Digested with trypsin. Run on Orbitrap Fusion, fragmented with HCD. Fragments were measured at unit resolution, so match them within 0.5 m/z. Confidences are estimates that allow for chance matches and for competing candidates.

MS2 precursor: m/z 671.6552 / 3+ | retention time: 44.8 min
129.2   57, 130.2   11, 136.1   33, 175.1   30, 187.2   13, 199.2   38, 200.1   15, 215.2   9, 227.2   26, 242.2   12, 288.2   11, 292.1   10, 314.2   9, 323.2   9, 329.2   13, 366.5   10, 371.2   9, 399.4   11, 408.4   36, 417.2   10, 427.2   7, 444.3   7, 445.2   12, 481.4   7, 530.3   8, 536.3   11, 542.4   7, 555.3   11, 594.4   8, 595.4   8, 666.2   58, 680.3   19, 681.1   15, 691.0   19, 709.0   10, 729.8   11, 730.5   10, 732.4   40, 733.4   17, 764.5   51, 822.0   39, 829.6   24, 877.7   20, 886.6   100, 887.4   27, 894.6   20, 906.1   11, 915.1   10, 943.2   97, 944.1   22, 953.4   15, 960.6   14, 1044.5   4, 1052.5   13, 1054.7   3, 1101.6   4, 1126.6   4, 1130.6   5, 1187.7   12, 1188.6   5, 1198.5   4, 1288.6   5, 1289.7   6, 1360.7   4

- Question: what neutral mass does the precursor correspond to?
  2011.944 Da, the result of (m/z minus 1.00728) times 3.

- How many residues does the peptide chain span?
  The peptide is 17 residues long.

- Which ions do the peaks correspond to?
  886.6 y15 2+
943.2 y16 2+
764.5 y13 2+
822.0 y14 2+
408.4 y7 2+
175.1 y1
691.0 y12 2+
242.2 b2
555.3 y4-H2O
288.2 y2
417.2 y11 3+ or b7-H2O 2+
371.2 b3
427.2 y3-NH3
444.3 y3
1198.5 b10
1044.5 y9-NH3

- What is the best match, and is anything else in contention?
    KLEDFMSTMDANGERIR: 99%

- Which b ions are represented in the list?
  b2, b3 and b10.